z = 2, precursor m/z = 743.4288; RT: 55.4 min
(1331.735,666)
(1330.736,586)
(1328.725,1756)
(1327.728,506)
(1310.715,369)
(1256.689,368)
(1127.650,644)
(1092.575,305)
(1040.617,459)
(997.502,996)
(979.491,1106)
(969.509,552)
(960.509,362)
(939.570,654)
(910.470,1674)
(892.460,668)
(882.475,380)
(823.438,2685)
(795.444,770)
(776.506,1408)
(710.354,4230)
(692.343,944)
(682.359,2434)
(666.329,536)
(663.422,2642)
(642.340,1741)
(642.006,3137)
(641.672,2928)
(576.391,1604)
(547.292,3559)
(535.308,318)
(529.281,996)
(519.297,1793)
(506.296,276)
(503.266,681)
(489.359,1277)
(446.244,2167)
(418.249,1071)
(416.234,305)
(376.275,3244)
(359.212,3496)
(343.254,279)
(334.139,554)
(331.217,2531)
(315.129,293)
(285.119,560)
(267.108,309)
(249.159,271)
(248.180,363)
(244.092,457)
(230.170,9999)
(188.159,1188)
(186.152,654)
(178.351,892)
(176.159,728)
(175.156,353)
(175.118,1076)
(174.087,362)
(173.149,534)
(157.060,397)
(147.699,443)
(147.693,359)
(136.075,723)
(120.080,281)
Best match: [+229.1629]-ESTYLSSLK[+229.1629], probability 0.99
Chemical formula: C61[13C]8H114N12[15N]2O21; Monoisotopic mass: 1484.8492 Da; Precursor mass error: -4.1 ppm; Explained intensity: 69%; Bonds covered: 8 of 8; Residues whose order the peaks leave open: none
Interpreted peaks:
m/z 136.075: immonium Y
m/z 230.170: intact tag
m/z 331.217: a1
m/z 359.212: b1
m/z 376.275: y1
m/z 418.249: a2
m/z 446.244: b2
m/z 489.359: y2
m/z 519.297: a3
m/z 529.281: b3-H2O
m/z 547.292: b3
m/z 576.391: y3
m/z 663.422: y4
m/z 682.359: a4
m/z 692.343: b4-H2O
m/z 710.354: b4
m/z 776.506: y5
m/z 795.444: a5
m/z 823.438: b5
m/z 882.475: a6
m/z 892.460: b6-H2O
m/z 910.470: b6
m/z 939.570: y6
m/z 969.509: a7
m/z 979.491: b7-H2O
m/z 997.502: b7
m/z 1040.617: y7
m/z 1092.575: b8-H2O
m/z 1127.650: y8

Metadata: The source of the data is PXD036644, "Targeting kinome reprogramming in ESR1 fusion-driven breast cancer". Organisms in this study: Homo sapiens and Mus musculus. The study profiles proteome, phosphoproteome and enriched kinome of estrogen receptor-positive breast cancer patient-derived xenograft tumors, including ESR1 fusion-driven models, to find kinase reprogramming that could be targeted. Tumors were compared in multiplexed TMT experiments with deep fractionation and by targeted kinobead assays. Recorded for this sample: material: patient-derived xenograft tumor; clinical group: ER-positive breast cancer; fraction: 05. Proteolytic enzyme: trypsin. MS/MS on LTQ Orbitrap, fragmentation by HCD.